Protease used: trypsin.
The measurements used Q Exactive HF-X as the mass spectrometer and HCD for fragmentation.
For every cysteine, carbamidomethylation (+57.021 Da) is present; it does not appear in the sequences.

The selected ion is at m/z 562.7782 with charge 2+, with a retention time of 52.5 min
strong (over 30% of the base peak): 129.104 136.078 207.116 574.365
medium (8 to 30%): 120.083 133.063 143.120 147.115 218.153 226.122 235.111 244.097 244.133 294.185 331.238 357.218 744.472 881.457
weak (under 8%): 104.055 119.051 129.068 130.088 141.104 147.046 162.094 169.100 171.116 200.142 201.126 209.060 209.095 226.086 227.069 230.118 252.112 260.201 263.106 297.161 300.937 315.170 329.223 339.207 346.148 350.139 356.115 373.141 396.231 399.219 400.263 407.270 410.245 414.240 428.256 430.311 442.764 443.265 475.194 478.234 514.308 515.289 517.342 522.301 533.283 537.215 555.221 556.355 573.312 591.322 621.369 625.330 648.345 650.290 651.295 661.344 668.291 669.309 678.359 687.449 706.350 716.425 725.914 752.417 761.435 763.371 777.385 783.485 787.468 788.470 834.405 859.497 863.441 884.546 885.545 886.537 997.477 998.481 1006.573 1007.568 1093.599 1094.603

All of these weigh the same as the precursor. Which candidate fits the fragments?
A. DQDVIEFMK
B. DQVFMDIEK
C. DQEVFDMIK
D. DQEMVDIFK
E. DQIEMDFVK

D, i.e. DQEMVDIFK.

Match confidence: near certain
Matched peaks:
  104.055 immonium M
  120.083 immonium F
  129.104 y1-H2O
  130.088 y1-NH3
  147.115 y1
  226.086 b2-H2O
  227.069 b2-NH3
  244.097 b2
  294.185 y2
  356.115 b3-NH3
  373.141 b3
  407.270 y3
  522.301 y4
  621.369 y5
  752.417 y6
  863.441 y7-H2O
  881.457 y7
Likely co-fragmented peptide: YADKISFDGLGSVIAK [z=3] - y2 218.153, b2 235.111, y3 331.238, b3 350.139, y4 430.311, b4 478.234, y5 517.342, y6 574.365, b5 591.322, b6 678.359, y7 687.449, y8 744.472, y9 859.497, b9 997.477, y10 1006.573, y11 1093.599